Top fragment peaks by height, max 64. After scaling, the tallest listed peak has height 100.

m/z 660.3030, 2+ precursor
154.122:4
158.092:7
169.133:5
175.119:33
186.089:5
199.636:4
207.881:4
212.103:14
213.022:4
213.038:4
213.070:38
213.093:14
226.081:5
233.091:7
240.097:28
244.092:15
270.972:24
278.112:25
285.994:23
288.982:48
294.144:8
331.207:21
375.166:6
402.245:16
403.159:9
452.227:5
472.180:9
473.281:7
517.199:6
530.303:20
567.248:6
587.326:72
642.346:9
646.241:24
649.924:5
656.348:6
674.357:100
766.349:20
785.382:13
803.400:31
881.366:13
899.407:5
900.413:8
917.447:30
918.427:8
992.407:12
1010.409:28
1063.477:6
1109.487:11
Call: (pyro)-QQYNESGGAAGVR, confident
Intensity explained: 61% | Precursor neutral mass: 1318.591 Da
Peak labels:
154.122:4 none
158.092:7 y1-NH3
169.133:5 none
175.119:33 y1
186.089:5 GGA internal
199.636:4 none
207.881:4 none
212.103:14 a2
213.022:4 none
213.038:4 none
213.070:38 none
213.093:14 none
226.081:5 NE-H2O internal
233.091:7 none
240.097:28 b2
244.092:15 NE internal
270.972:24 none
278.112:25 YN internal
285.994:23 none
288.982:48 none
294.144:8 none
331.207:21 y3
375.166:6 a3
402.245:16 y4
403.159:9 b3
452.227:5 none
472.180:9 none
473.281:7 y5
517.199:6 b4
530.303:20 y6
567.248:6 none
587.326:72 y7
642.346:9 none
646.241:24 b5
649.924:5 none
656.348:6 y8-H2O
674.357:100 y8
766.349:20 none
785.382:13 y9-H2O
803.400:31 y9
881.366:13 none
899.407:5 none
900.413:8 y10-NH3
917.447:30 y10
918.427:8 none
992.407:12 none
1010.409:28 none
1063.477:6 y11-NH3
1109.487:11 none

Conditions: Source species: Chlamydomonas reinhardtii. Cell lysis, protein N-termini and lysines butyrylated with light (wild type) or heavy 13C4 (mutant) NHS-butyrate, 1:1 mixing, ArgC-like trypsin digestion, SCX N-terminal peptide enrichment, methionine oxidation; nanoLC C18, Q Exactive HF DDA top-8. Recorded for this sample: material: cells; extract: N-terminal peptides enriched by strong cation exchange; mix: wild type (light label) and metacaspase mutant (heavy label). Proteolysis: trypsin. Instrument used: Q Exactive HF. Fragmentation used: HCD.